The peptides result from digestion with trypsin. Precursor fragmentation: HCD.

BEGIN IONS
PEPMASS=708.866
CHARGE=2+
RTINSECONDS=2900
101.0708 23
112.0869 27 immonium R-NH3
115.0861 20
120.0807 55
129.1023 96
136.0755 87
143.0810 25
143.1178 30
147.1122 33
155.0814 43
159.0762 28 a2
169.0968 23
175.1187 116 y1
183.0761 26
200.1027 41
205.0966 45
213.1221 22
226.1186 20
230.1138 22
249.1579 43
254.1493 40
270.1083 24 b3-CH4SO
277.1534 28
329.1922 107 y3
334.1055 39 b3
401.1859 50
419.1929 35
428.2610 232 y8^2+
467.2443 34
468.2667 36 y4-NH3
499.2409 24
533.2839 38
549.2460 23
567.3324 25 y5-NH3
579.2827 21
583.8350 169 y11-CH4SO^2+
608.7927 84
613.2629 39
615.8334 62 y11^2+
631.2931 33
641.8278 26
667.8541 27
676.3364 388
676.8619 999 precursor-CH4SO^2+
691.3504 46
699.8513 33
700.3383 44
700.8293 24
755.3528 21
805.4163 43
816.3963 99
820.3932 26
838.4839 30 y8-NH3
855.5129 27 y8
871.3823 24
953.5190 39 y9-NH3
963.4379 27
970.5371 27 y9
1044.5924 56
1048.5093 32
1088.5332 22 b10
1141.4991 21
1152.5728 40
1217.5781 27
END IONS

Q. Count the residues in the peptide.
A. The peptide has 13 residues.

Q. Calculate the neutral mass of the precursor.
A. 1415.717 Da, from (m/z − 1.00728) × 2.

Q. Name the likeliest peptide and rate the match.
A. ADM[Oxidation]LDSALVRPGR
Probability correct: 0.99

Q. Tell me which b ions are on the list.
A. b3 and b10.

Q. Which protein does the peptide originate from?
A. AAA+ ATPase domain-containing protein (PANT1444_LOCUS16440, A0A7S0HTR0, Phaeocystis antarctica), residues 46 to 58.